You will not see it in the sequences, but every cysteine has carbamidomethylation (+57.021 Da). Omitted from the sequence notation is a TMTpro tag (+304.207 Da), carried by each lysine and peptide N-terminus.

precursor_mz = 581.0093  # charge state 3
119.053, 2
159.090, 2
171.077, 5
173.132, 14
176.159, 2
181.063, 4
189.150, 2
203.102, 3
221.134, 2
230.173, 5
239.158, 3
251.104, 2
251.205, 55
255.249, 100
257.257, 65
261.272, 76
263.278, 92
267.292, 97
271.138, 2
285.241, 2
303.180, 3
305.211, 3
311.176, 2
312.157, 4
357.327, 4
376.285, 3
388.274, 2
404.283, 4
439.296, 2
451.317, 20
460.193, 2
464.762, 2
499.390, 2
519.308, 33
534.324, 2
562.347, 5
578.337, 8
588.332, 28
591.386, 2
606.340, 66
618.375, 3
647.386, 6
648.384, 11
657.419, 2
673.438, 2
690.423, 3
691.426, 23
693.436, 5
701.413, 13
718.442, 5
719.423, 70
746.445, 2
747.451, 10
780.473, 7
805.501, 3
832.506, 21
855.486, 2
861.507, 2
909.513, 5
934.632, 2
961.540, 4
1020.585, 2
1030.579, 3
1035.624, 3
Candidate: VDSLLESLEK (confident)
Modified residues: only the fixed ones
Theoretical neutral mass: 1740.0166 Da
Bonds covered: 8 of 9
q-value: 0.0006
Precursor neutral mass: 1740.006 Da
Residues whose order the peaks leave open: L8-E9
Fragment assignments:
m/z 305.211: tag ion
m/z 376.285: a1
m/z 404.283: b1
m/z 451.317: y1
m/z 519.308: b2
m/z 562.347: y2-H2O
m/z 578.337: a3
m/z 588.332: b3-H2O
m/z 606.340: b3
m/z 691.426: a4
m/z 693.436: y3
m/z 701.413: b4-H2O
m/z 719.423: b4
m/z 780.473: y4
m/z 832.506: b5
m/z 909.513: y5
m/z 961.540: b6
m/z 1030.579: b7-H2O

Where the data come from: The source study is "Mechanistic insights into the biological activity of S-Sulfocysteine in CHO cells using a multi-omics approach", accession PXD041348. This one is from Cricetulus griseus. Sample details: run type: fraction series; strain: CHO-K1 GS; material: cells; extract: tryptic peptides, high pH reversed-phase fraction; fraction: fraction 3. The digesting enzyme was trypsin. These spectra were measured on timsTOF Pro.